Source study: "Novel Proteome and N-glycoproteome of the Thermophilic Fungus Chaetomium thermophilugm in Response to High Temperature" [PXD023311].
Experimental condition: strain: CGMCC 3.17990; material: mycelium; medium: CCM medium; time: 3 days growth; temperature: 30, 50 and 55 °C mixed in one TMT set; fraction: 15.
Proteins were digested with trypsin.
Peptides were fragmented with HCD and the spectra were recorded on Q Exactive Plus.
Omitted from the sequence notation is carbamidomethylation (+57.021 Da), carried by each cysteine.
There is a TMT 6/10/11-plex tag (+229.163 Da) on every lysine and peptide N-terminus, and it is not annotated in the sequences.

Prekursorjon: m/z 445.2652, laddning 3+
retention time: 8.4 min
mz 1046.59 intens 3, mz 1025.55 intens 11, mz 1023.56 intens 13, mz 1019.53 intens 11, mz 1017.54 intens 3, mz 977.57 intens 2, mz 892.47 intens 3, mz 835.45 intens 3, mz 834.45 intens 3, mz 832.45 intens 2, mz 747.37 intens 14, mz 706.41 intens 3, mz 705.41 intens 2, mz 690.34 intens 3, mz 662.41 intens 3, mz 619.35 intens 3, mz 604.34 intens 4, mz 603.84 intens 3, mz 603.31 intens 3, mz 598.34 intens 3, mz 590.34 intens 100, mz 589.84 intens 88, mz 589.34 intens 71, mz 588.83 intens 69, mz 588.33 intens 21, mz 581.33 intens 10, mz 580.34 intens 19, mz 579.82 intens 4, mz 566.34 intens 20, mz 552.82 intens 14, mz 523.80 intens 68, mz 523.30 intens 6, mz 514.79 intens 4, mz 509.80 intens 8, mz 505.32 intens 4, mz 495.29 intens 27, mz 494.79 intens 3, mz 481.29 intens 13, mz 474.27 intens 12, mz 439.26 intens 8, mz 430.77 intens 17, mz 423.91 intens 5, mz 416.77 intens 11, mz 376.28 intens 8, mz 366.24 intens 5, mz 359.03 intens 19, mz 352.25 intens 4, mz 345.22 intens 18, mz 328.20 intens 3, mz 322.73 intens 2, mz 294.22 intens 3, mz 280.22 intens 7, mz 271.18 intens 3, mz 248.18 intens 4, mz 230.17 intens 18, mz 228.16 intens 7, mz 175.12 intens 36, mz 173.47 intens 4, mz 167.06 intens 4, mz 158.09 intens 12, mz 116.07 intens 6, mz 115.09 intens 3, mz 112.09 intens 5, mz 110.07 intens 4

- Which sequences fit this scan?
  KGSEEGLR [near certain]

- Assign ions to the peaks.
  b6++ at 523.80, y1 at 175.12, b5++ at 495.29, b7++ at 580.34, y3 at 345.22, cleaved tag at 230.17, b4++ at 430.77, y7 at 747.37, y1-NH3 at 158.09, y4 at 474.27, prec-H2O+++ at 439.26, imm(R-NH3) at 112.09, b3++ at 366.24, b6-H2O++ at 514.79, y6 at 690.34, b1++ at 294.22, y5 at 603.31, y2-NH3 at 271.18, b6 at 1046.59, y3-NH3 at 328.20, b2++ at 322.73

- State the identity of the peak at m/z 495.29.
  The peak at m/z 495.29 comes from b5++, that is, the first 5 residues (KGSEE), charge 2+.

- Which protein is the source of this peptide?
  glutamate--tRNA ligase (CTHT_0024950, G0S5P0, Chaetomium thermophilum), residues 252 to 259.

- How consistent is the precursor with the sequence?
  The calculated m/z is 445.2662, so the error is -2.2 ppm.